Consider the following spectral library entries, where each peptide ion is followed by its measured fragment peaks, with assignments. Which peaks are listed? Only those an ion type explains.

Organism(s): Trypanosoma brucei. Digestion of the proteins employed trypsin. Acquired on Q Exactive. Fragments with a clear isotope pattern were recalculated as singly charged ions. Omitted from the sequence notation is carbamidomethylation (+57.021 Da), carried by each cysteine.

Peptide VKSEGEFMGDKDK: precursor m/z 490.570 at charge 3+
(102.06, 5)[imm E] (104.05, 16)[imm M] (120.08, 39)[imm F]
(129.10, 100)[y1-H2O] (130.09, 7)[y1-NH3] (147.11, 9)[y1]
(228.17, 6)[b2] (244.13, 4)[y2-H2O] (262.14, 9)[y2]
(274.10, 6)[internal SEG] (281.65, 3)[y5(2+)] (334.14, 3)[internal GEF]
(390.24, 11)[y3] (403.15, 4)[internal SEGE] (416.18, 9)[internal GDKD]
(505.26, 3)[y4] (544.27, 5)[y5-H2O] (562.28, 46)[y5]
(612.76, 3)[y11-H2O(2+)] (630.31, 9)[b6] (693.32, 34)[y6]
(777.38, 10)[b7] (840.39, 22)[y7] (1026.46, 28)[y9]
(1137.49, 4)[y10-H2O] (1242.53, 25)[y11] (1353.61, 5)[y12-NH3]
(1370.63, 16)[y12]
Confidence: very strong, 99%

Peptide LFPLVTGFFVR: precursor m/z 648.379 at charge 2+
(120.08, 38)[imm F] (175.12, 16)[y1] (183.15, 55)[internal PL-CO]
(201.12, 2)[internal VT] (211.14, 53)[internal PL] (233.17, 29)[a2]
(245.13, 1)[internal FP] (261.16, 7)[b2] (310.21, 13)[internal PLV]
(358.21, 3)[b3] (411.26, 2)[internal PLVT] (421.25, 3)[y3]
(509.30, 2)[y9-H2O(2+)] (568.32, 5)[y4] (625.35, 25)[y5]
(709.37, 1)[y6-NH3] (726.39, 73)[y6] (825.46, 100)[y7]
(938.55, 32)[y8] (1035.60, 98)[y9]
Confidence: very strong, 99%